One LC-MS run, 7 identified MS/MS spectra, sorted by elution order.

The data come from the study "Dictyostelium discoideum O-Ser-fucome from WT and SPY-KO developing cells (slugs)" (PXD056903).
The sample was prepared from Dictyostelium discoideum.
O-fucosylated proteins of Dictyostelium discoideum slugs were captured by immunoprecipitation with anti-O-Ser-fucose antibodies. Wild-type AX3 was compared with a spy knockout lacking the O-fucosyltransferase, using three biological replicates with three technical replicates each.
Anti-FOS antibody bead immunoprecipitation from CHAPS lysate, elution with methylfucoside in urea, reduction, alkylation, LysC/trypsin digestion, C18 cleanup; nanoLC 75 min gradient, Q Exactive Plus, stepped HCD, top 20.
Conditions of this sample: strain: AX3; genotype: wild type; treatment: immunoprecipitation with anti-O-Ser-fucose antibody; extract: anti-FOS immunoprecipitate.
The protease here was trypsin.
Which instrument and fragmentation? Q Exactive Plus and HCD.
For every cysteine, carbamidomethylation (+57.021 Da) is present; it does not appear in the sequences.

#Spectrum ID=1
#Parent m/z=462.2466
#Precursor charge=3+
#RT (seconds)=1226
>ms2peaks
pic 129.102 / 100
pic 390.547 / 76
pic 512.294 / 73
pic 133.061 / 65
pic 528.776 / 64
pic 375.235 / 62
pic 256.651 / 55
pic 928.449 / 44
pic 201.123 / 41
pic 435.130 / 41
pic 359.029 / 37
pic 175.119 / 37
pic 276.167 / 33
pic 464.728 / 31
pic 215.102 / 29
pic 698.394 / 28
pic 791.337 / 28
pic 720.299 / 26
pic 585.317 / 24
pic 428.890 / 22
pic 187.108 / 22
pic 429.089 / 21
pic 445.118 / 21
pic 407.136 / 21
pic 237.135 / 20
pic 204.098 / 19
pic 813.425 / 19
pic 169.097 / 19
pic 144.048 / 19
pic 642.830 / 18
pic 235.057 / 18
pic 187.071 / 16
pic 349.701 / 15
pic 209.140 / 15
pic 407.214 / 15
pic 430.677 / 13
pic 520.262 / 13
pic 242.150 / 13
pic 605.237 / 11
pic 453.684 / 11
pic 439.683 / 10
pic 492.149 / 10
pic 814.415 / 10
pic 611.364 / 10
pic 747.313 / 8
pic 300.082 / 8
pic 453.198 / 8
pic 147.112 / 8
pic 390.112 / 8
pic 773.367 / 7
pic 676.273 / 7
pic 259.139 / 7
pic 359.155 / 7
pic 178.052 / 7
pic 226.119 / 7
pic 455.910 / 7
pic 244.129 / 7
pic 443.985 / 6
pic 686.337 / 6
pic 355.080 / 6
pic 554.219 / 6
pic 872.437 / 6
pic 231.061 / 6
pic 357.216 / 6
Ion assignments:
y1 175.119
y2 276.167
y3 375.235
y4 512.294
y4^2 256.651
y5 611.364
y6 698.394
y6^2 349.701
y7 813.425
y7^2 407.214
y8 928.449
y8^2 464.728
y9^2 528.776
y10^2 585.317
y10^3 390.547
y11^2 642.830
y11^3 428.890
b2 215.102
b6 686.337
b7 773.367
b8 872.437
y2-NH3 259.139
y9-NH3^2 520.262
a2 187.108
parent-H2O^3 455.910
int. VT 201.123
int. VH-CO 209.140
int. DD 231.061
int. VH 237.135
int. KD 244.129
int. DIK 357.216
int. KDD 359.155
Ranking:
  VDIKDDSVHVTR via the M+1 peak	very high
Modified residues: none
Calculated monoisotopic mass: 1382.7154 Da
Explained intensity: 58%
Precursor neutral mass: 1383.718 Da (M+1 peak)

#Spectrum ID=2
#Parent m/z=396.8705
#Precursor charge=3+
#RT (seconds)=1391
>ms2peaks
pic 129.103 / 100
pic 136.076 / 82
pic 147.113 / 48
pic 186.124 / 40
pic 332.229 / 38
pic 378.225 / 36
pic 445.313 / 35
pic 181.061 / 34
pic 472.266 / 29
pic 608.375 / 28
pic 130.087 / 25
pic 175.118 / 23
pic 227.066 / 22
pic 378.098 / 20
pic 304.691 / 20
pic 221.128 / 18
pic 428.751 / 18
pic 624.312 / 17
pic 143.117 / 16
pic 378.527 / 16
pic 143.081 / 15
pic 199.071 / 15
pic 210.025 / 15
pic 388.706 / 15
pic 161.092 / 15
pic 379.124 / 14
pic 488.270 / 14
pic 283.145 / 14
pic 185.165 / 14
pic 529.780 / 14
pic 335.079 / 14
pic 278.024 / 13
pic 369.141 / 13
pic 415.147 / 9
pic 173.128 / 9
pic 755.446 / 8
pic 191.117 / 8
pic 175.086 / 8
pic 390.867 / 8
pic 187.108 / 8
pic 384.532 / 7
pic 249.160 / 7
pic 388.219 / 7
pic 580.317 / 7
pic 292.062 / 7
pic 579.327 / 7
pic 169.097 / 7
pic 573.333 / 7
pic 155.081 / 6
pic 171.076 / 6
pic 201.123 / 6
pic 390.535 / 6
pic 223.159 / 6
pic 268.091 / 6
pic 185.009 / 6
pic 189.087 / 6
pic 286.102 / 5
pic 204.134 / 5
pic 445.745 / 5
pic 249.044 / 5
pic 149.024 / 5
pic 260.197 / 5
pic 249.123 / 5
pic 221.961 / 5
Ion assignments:
y1 147.113
y3 332.229
y4 445.313
y4^2 223.159
y5 608.375
y5^2 304.691
y6 755.446
y6^2 378.225
y7^2 428.751
y8^2 472.266
y9^2 529.780
y1-H2O 129.103
y1-NH3 130.087
b2-H2O 227.066
b4-H2O 415.147
parent-H2O^3 390.535
int. ST-CO 161.092
int. ST-H2O 171.076
int. GK 186.124
int. ST 189.087
int. TF-CO 221.128
int. TF 249.123
imm Y 136.076
parent-H2O^3+i 390.867
Ranking:
  EDSTFYLGKK via the M+1 peak	very high
Modified residues: none
Calculated monoisotopic mass: 1186.5870 Da
Explained intensity: 59%
Precursor neutral mass: 1187.590 Da (M+1 peak)

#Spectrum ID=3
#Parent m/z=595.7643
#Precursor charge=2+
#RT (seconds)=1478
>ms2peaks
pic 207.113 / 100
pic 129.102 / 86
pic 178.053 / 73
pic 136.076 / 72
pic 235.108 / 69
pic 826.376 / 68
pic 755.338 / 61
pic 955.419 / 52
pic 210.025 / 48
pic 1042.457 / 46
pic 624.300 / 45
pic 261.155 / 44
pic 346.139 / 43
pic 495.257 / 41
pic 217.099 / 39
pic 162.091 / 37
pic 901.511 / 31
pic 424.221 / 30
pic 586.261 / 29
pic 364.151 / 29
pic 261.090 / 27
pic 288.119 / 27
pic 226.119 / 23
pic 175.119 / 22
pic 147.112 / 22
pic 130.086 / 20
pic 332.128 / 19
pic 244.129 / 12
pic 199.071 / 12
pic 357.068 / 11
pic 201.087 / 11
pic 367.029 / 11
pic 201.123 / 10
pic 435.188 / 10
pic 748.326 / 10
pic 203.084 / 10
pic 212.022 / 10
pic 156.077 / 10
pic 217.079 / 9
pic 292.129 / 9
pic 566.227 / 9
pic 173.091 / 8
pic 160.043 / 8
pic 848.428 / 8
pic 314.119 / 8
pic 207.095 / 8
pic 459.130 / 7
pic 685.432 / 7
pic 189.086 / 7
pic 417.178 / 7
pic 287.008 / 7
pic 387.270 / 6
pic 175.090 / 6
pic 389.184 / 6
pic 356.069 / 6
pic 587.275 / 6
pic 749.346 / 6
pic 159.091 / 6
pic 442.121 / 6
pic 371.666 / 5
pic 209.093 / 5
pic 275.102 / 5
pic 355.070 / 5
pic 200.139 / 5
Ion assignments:
y1 147.112
y2 261.155
y3 424.221
y4 495.257
y5 624.300
y6 755.338
y7 826.376
y8 955.419
y9 1042.457
b2 235.108
b3 364.151
b4 435.188
b5 566.227
y1-H2O 129.102
y1-NH3 130.086
y2-NH3 244.129
b2-H2O 217.099
b3-H2O 346.139
b4-H2O 417.178
a2 207.113
parent-H2O^2 586.261
int. EA-CO 173.091
int. AM-CO 175.090
int. EA 201.087
int. AM 203.084
int. ME 261.090
int. SEA 288.119
int. EAM-H2O 314.119
int. EAM 332.128
imm Y 136.076
Ranking:
  FSEAMEAYNK via the M+1 peak	very high
Modified residues: none
Calculated monoisotopic mass: 1188.5121 Da
Explained intensity: 70%
Precursor neutral mass: 1189.514 Da (M+1 peak)

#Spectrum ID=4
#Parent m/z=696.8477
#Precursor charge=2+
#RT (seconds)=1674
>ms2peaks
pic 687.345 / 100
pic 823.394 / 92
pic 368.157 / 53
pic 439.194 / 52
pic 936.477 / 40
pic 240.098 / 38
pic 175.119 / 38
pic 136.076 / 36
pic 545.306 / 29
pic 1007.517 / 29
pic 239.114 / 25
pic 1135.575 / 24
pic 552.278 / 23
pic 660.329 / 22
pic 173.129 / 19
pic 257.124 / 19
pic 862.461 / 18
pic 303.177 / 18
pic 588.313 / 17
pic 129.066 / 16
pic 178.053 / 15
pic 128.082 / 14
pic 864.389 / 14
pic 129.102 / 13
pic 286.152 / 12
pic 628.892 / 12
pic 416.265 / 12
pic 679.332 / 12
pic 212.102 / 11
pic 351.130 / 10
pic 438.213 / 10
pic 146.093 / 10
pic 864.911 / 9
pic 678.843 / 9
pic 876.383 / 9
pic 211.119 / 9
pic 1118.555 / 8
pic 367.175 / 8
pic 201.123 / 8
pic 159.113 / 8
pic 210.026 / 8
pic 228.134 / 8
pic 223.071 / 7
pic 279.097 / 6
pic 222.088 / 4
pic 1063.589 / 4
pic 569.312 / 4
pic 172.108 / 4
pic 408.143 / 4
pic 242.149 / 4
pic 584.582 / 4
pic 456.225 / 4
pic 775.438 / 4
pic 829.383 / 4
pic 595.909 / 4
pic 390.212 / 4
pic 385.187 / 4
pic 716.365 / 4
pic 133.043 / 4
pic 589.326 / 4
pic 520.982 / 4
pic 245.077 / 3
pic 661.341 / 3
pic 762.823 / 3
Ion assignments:
y1 175.119
y2 303.177
y3 416.265
y4 545.306
y5 660.329
y6 823.394
y7 936.477
y8 1007.517
y9 1135.575
b2 257.124
b3 385.187
b4 456.225
b5 569.312
y2-NH3 286.152
y9-NH3 1118.555
b2-H2O 239.114
b2-NH3 240.098
b3-H2O 367.175
b3-NH3 368.157
b4-H2O 438.213
b4-NH3 439.194
b5-NH3 552.278
b7-H2O 829.383
parent-H2O^2 687.345
int. IQ 242.149
int. DE 245.077
int. YD 279.097
int. YDE 408.143
imm Y 136.076
Ranking:
  QQQAIYDEIQR via the M+1 peak	very high
Modified residues: none
Calculated monoisotopic mass: 1390.6841 Da
Explained intensity: 70%
Precursor neutral mass: 1391.681 Da (M+1 peak)

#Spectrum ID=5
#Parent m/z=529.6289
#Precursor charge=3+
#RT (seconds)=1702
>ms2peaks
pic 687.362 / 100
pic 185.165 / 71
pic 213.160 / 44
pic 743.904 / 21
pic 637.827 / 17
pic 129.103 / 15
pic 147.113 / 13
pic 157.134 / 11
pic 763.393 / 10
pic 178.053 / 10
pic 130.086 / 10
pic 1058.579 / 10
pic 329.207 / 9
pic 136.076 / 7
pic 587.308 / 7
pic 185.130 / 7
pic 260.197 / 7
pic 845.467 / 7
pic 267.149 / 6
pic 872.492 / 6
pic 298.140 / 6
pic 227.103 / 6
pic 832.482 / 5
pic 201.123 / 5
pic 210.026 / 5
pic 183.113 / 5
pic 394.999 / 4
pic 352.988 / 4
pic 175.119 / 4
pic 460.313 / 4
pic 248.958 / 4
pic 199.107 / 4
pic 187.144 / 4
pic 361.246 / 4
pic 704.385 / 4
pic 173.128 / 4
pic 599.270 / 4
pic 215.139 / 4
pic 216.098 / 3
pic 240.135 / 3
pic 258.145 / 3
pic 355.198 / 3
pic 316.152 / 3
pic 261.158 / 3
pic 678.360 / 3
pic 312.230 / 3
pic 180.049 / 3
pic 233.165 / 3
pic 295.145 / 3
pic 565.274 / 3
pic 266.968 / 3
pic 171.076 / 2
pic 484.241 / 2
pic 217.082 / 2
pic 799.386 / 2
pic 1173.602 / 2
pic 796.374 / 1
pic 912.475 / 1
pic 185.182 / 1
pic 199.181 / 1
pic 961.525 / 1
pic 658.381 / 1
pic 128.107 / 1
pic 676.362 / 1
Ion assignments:
y1 147.113
y2 260.197
y3 361.246
y4 460.313
y6 704.385
y7 832.482
y8 961.525
y9 1058.579
y10 1173.602
y10^2 587.308
y11^2 637.827
y12^2 687.362
y13^2 743.904
b2 213.160
b3 312.230
y1-H2O 129.103
y1-NH3 130.086
y12-H2O^2 678.360
a2 185.165
int. VT-CO 173.128
int. VT-H2O 183.113
int. TL-CO 187.144
int. PE-CO 199.107
int. VT 201.123
int. TL 215.139
int. TD 217.082
int. PE 227.103
int. EK-H2O 240.135
int. EK 258.145
int. VTD-H2O 298.140
int. VTD 316.152
int. PEK 355.198
int. PEKE 484.241
int. PEKED 599.270
Ranking:
  VLVTDPEKEDVTLK via the M+1 peak	very high
Modified residues: none
Calculated monoisotopic mass: 1584.8611 Da
Explained intensity: 76%
Precursor neutral mass: 1585.865 Da (M+1 peak)

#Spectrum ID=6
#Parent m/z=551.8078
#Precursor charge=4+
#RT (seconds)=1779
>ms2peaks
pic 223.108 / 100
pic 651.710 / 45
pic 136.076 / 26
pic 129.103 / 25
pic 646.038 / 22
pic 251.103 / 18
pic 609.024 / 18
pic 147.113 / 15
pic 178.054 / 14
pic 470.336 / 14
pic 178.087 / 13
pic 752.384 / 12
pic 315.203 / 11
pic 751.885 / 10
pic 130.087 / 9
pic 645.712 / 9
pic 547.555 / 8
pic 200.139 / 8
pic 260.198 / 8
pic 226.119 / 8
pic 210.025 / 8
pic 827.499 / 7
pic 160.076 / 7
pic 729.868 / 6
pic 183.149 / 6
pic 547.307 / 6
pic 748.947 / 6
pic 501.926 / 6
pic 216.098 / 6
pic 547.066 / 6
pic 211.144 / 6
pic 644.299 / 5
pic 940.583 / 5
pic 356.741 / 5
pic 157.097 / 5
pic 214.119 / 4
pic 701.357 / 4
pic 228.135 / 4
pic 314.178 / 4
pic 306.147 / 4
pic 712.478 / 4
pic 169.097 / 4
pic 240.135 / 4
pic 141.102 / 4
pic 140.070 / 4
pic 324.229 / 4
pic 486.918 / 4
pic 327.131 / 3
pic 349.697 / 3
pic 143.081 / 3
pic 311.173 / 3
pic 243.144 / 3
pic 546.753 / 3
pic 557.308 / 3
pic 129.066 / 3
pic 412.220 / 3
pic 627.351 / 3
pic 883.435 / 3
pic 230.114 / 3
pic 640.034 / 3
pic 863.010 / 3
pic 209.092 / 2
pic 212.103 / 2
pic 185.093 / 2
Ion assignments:
y1 147.113
y2 260.198
y4 470.336
y6 712.478
y6^2 356.741
y7 827.499
y8 940.583
y13^2 748.947
y16^3 609.024
y17^3 651.710
b2 251.103
y1-H2O 129.103
y1-NH3 130.087
a2 223.108
parent-NH3^4 547.307
int. PI-CO 183.149
int. NI-CO 200.139
int. PI 211.144
int. QT-H2O 212.103
int. TN 216.098
int. NI 228.135
int. QT 230.114
int. NK 243.144
int. PIL 324.229
imm Y 136.076
parent-NH3^4+i 547.555
Ranking:
  SYQTNISNKNILDNKPILK via the M+1 peak	very high
Modified residues: none
Calculated monoisotopic mass: 2202.2008 Da
Explained intensity: 62%
Precursor neutral mass: 2203.202 Da (M+1 peak)

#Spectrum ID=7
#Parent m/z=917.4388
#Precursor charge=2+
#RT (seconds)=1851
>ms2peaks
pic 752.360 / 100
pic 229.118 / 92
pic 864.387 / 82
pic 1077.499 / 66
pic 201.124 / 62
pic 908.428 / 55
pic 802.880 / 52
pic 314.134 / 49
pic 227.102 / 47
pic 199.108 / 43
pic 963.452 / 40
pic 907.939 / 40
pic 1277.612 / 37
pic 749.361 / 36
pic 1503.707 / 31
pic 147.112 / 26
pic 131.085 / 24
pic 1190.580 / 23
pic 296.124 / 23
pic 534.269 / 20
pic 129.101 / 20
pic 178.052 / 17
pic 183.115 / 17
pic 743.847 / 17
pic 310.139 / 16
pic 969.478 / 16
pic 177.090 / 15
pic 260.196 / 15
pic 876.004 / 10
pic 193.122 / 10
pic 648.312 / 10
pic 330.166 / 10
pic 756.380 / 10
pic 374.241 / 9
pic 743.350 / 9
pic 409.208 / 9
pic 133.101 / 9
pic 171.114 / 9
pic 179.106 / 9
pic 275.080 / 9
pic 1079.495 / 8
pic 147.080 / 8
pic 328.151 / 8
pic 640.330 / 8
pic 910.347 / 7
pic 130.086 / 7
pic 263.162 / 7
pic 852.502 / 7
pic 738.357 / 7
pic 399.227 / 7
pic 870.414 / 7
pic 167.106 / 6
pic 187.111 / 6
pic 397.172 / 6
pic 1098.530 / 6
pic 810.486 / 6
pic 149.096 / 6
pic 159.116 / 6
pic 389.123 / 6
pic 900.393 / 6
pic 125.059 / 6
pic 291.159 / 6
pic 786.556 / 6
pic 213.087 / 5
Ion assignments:
y1 147.112
y2 260.196
y3 374.241
y4 534.269
y5 648.312
y6 749.361
y7 864.387
y8 963.452
y9 1077.499
y10 1190.580
y11 1277.612
y13 1503.707
y13^2 752.360
y14^2 802.880
b2 229.118
b3 330.166
b7 756.380
b8 870.414
b9 969.478
y1-H2O 129.101
y1-NH3 130.086
y13-H2O^2 743.350
y13-NH3^2 743.847
b4-H2O 409.208
b7-H2O 738.357
a2 201.124
parent-H2O^2 907.939
parent-NH3^2 908.428
int. TP-CO 171.114
int. TP 199.108
int. PE 227.102
int. NC 275.080
int. PES-H2O 296.124
int. ETP-H2O 310.139
int. PES 314.134
int. ETP 328.151
int. NCN 389.123
int. PESLNV 640.330
Ranking:
  VETPESLNVDTNCNLK via the M+1 peak	very high
Modified residues: only the fixed ones
Calculated monoisotopic mass: 1831.8622 Da
Explained intensity: 83%
Precursor neutral mass: 1832.863 Da (M+1 peak)